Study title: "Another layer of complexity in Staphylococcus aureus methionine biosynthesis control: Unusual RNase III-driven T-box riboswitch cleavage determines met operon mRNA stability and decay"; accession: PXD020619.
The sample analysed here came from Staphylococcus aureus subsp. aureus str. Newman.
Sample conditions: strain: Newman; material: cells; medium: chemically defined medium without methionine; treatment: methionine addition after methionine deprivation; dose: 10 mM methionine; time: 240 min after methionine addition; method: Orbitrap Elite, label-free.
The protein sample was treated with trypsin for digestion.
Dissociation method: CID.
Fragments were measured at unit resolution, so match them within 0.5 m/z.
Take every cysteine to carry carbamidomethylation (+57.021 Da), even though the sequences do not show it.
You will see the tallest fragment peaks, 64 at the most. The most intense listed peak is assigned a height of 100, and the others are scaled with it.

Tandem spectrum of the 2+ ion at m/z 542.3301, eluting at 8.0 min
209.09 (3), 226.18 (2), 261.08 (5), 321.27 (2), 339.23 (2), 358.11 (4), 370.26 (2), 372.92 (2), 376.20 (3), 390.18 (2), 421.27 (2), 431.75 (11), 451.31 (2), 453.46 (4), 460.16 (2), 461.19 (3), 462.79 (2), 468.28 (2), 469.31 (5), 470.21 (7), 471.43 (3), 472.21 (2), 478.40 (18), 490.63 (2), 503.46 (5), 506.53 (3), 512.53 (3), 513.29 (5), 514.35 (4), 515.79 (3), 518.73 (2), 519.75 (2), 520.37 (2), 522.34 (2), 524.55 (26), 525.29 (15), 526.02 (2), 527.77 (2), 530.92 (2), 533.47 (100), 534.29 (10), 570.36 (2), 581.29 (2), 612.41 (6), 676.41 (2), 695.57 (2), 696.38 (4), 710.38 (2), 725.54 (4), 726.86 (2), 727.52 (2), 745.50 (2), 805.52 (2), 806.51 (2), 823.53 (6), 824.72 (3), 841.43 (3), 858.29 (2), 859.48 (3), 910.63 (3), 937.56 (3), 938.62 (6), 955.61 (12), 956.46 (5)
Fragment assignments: 533.47 = precursor-H2O++, 478.40 = y8++, 955.61 = y8, 938.62 = y8-NH3, 823.53 = b7, 261.08 = y2, 956.46 = y8 iso1, 503.46 = y4, 453.46 = b4, 209.09 = b2-NH3, 824.72 = b7 iso1, 841.43 = y7-NH3, 806.51 = b7-NH3, 339.23 = b3, 727.52 = y6-H2O, 745.50 = y6
Proposed sequence: KPLNKLENK
Probability: 0.99
Elemental formula: C48H86N14O14 | Monoisotopic mass: 1082.6448 Da | Error: +0.8 ppm | Explained intensity: 50% | Bonds covered: 5 of 8 | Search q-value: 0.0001 | Protein: Probable ergothioneine transporter EgtUBC (NWMN_0691, A0A0H3KF25) | Residues: 461-469 | Organism: Staphylococcus aureus | Neutral mass: 1082.646 Da